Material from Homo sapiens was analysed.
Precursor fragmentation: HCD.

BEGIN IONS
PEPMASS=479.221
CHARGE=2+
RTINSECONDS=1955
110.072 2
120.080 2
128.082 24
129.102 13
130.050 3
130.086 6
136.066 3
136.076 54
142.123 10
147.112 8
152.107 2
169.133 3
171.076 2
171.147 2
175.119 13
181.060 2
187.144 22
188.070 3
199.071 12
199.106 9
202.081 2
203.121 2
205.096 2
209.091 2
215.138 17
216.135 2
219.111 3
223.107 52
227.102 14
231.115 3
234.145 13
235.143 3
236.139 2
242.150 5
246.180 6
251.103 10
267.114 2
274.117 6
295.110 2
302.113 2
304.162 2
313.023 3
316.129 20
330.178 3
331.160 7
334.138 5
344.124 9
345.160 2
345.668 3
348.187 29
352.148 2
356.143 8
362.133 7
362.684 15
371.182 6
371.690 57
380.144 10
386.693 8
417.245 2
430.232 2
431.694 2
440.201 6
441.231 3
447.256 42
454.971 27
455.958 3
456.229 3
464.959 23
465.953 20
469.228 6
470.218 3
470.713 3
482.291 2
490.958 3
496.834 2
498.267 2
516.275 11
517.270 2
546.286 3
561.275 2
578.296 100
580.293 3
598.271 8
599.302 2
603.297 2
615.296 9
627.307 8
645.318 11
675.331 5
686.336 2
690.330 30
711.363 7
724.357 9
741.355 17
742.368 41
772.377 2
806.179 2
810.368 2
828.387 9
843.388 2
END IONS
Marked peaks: 578.296 is y5; 136.076 is imm. Y; 447.256 is y4; 348.187 is y3; 741.355 is y6; 234.145 is y2; 129.102 is y1-H2O; 199.071 is b2-H2O; 380.144 is b3; 828.387 is y7; 147.112 is y1; 331.160 is y3-NH3; 362.133 is b3-H2O; 371.182 is y6(2+); 130.086 is y1-NH3; 470.713 is precursor-NH3(2+); 470.218 is precursor-H2O(2+); 130.050 is b1; 330.178 is y3-H2O; 810.368 is y7-H2O; 345.160 is internal MVN; 216.135 is y2-H2O; 352.148 is a3; 430.232 is y4-NH3; 561.275 is y5-NH3
Peptide: [Acetyl]-SSYMVNSK
Posterior probability: 99%
Runners-up: none close
Theoretical neutral mass: 956.4273 Da | Bond coverage: 7 of 7 | Protein match: Homeobox protein Hox-D4 (HOXD4, P09016) | Location: 4-11 | Species: Homo sapiens | Measured neutral mass: 956.427 Da | Order not fixed by the main ion series: none